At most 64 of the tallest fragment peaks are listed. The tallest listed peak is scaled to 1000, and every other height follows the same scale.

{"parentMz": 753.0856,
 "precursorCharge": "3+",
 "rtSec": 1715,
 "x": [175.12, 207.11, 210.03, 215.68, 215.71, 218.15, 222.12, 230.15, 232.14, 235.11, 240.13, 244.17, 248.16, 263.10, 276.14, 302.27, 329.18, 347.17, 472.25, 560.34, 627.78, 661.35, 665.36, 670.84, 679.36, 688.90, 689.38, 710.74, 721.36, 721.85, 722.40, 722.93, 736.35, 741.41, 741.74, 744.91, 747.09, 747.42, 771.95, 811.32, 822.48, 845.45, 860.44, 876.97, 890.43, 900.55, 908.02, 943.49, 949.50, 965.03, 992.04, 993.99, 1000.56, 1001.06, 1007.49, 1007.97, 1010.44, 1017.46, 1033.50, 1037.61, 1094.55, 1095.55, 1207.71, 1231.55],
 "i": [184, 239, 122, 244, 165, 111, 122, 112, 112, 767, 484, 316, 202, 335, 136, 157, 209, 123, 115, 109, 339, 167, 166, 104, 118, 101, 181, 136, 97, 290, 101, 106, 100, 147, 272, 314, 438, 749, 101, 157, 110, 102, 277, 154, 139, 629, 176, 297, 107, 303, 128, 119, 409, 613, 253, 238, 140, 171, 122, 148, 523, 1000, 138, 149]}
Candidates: {"EKANGNTVHVGIHPSKVQITK": "highly likely"}
Elemental formula: C98H165N31O30; Matched intensity: 31%; Cleavages seen: 9 of 20; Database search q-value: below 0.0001; Precursor neutral mass: 2256.235 Da; Residues whose order the peaks leave open: E1-K2, G5-N6, V8-V10, G11-I12, P14-I19, T20-K21
Fragment ions: p-NH3 3+ at 747.42, y8 at 900.55, b2-H2O at 240.13, p-H2O 3+ at 747.09, y19 2+ at 1000.56, y18 2+ at 965.03, b3 at 329.18, y2 at 248.16, y17 2+ at 908.02, y9 at 1037.61, y11 at 1207.71, y19-NH3 2+ at 992.04, b10-NH3 at 1033.50, b13 2+ at 679.36, a2 at 230.15, y15 2+ at 822.48, b13-NH3 2+ at 670.84, y14 2+ at 771.95

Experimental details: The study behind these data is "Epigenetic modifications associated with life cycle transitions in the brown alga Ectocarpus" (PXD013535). organism=Ectocarpus siliculosus. The sample: strain: Ec32; material: histones from isolated nuclei; extract: acid-extracted histones, SDS-PAGE gel band, protease digest. Digestion enzyme: trypsin. Mass spectrometer Q Exactive HF-X, fragmentation HCD.